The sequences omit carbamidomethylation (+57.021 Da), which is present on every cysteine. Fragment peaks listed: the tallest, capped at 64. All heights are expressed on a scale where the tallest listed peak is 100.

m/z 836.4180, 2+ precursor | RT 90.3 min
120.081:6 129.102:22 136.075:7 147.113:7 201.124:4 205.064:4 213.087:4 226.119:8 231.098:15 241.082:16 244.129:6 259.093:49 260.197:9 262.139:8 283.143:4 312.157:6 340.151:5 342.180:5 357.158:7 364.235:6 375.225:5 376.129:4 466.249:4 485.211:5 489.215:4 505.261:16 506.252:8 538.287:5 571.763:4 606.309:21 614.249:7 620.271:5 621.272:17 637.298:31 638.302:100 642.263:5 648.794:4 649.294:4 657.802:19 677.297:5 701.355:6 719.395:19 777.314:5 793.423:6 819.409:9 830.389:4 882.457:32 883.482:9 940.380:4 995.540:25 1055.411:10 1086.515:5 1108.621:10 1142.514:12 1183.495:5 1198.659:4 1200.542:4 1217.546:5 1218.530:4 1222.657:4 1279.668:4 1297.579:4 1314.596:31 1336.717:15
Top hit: STM[+15.9949]GGNLLYLTGSVDK [moderate, 70%]; else STM[+15.9949]GGNILYLTGSVDK [very weak, 25%]
The sequence fits with Ile and with Leu.
Observed mass: 1670.821 Da
Peak assignments, assuming the first: 882.457 -> y8; 995.540 -> y9; 129.102 -> y1-18; 606.309 -> y6; 719.395 -> y7; 505.261 -> y5; 1336.717 -> y13; 1108.621 -> y10; 262.139 -> y2; 136.075 -> imm(Y); 147.113 -> y1; 244.129 -> y2-18; 677.297 -> b7; 1279.668 -> y12; 649.294 -> a7; 376.129 -> internal M[+15.9949]GGN; 1222.657 -> y11

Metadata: The enzyme used for digestion was trypsin. Acquired with HCD fragmentation.